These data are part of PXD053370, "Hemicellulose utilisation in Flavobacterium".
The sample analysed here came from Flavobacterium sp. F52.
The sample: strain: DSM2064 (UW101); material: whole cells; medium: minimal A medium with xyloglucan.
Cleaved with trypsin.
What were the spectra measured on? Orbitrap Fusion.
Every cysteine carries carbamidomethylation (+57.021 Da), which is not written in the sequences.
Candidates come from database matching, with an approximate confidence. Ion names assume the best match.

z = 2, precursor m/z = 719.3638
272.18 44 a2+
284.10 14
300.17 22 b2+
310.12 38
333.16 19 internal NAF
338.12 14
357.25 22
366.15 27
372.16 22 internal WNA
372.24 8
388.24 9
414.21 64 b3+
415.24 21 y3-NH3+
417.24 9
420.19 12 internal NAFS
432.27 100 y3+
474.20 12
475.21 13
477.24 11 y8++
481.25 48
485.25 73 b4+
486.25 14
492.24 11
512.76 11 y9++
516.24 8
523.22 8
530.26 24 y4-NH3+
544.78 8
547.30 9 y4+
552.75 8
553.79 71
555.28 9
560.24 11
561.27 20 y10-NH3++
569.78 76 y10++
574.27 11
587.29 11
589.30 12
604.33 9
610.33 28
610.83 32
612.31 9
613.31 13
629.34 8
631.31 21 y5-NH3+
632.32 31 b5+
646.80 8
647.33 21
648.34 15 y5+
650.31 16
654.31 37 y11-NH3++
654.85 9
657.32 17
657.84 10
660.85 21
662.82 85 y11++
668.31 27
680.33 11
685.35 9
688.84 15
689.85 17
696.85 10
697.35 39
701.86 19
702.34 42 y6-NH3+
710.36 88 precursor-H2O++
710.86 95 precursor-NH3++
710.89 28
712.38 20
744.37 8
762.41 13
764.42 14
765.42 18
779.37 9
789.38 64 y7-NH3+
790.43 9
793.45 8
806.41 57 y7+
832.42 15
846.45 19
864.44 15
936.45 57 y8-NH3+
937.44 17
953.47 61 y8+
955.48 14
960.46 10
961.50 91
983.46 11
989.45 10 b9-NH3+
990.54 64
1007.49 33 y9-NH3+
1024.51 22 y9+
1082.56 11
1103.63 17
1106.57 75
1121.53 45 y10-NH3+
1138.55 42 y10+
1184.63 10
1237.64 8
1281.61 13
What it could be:
1. LWNAFSATDTRR, near certain
Modifications: none | Monoisotopic mass: 1436.7161 Da | Explained intensity: 51% | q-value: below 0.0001 | Observed mass: 1436.713 Da
Probably mixed in: MAYLPPKDFETK/2 at m/z 720.36, with 366.15 is b3+, 864.44 is y7+, 961.50 is y8+, 1237.64 is y10+